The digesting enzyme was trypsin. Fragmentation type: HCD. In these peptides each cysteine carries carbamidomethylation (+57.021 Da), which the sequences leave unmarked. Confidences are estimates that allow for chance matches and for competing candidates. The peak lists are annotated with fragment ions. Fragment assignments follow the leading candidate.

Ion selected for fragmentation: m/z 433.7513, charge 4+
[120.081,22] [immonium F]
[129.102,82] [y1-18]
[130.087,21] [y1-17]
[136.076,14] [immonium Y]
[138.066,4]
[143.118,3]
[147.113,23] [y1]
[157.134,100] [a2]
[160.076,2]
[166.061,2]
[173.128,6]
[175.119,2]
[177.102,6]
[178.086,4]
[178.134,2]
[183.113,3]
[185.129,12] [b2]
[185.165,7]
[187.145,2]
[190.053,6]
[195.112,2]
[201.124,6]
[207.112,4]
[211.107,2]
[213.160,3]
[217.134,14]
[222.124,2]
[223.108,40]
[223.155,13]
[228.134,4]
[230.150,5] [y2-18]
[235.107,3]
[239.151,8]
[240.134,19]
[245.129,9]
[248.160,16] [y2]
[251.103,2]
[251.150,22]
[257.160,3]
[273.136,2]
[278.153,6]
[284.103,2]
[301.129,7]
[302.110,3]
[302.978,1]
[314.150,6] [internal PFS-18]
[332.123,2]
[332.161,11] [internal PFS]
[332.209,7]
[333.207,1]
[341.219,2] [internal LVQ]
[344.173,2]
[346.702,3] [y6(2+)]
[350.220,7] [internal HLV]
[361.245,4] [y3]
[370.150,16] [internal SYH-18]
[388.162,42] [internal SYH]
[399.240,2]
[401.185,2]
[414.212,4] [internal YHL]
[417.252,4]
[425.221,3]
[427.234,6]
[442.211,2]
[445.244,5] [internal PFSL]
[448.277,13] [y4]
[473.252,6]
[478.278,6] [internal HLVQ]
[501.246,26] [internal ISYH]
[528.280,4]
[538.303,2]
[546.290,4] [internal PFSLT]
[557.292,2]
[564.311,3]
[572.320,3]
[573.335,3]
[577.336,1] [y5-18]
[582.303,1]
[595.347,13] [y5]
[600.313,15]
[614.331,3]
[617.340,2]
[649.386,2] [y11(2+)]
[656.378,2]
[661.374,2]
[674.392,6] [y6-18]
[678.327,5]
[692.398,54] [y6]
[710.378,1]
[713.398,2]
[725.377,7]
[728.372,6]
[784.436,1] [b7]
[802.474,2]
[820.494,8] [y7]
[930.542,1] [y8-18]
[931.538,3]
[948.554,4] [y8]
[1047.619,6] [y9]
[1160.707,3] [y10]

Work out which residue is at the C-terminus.
It is lysine (K).

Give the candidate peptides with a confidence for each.
AISYHLVQKPFSLTK
How sure: 99%

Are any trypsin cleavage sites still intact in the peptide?
None were missed.

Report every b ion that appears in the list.
b2 and b7.